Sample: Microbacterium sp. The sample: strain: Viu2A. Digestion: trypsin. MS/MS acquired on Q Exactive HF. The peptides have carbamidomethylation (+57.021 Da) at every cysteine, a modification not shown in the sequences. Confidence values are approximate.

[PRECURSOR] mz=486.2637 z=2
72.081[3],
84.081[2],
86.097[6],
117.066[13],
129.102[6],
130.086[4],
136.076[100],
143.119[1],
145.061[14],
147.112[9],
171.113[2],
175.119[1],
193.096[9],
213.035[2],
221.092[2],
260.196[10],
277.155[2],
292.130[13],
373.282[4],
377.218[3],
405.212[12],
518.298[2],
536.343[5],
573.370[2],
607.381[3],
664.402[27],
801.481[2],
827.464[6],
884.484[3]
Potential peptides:
#1 SGYGAYLLK	0.99
Modified residues: none
Monoisotopic mass: 970.5124 Da
Precursor error: +0.5 ppm
Backbone bonds with an ion: 8 of 8
Source protein: Glucose-1-phosphate thymidylyltransferase (rfbA, A0AAJ5V6V0)
Protein positions: 275-283
Precursor neutral mass: 970.513 Da
Interpreted peaks: 84.081 Imm-K-NH3; 86.097 Imm-L/I; 117.066 a2; 129.102 y1-H2O; 130.086 y1-NH3; 136.076 Imm-Y; 145.061 b2; 147.112 y1; 193.096 int GY-CO; 221.092 int GY; 260.196 y2; 277.155 int YL; 292.130 int YGA; 373.282 y3; 405.212 int GAYL; 536.343 y4; 607.381 y5; 664.402 y6; 827.464 y7; 884.484 y8